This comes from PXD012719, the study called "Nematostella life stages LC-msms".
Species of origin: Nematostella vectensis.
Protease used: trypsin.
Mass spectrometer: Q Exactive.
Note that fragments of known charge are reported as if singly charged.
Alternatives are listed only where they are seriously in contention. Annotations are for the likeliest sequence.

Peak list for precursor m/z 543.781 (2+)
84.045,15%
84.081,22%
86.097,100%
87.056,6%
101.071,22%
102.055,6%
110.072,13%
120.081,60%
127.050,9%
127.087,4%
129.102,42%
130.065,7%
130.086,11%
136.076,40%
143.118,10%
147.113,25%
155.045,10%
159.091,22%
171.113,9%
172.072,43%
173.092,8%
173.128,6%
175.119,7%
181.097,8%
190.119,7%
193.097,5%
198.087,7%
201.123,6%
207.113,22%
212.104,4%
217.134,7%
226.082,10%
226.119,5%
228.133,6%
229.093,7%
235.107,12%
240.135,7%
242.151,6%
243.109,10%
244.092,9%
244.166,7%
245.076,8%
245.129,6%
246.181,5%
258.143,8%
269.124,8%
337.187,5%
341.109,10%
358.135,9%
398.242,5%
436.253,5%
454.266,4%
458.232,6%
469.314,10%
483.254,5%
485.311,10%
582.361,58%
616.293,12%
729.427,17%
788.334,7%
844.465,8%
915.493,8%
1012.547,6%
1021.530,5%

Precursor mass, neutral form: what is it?
The expression (m/z − 1.00728) × 2 evaluates to 1085.547 Da.

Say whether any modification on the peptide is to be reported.
No modifications to list.

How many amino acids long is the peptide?
11 amino acid residues.

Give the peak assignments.
y1 147.113 | y2 246.181 | y5 485.311 | y6 582.361 | y7 729.427 | y9 915.493 | b2 172.072 | b3 243.109 | b4 358.135 | y1-18 129.102 | y1-17 130.086 | b2-17 155.045 | b3-17 226.082 | b4-17 341.109 | int(PAA) 240.135 | int(AAV) 242.151 | int(PPAA) 337.187 | int(PPAAV) 436.253 | imm(K-17) 84.081 | imm(N) 87.056 | imm(F) 120.081

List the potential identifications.
GNADFPPAAVK
Chance of being right: 99%

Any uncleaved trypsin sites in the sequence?
It has none.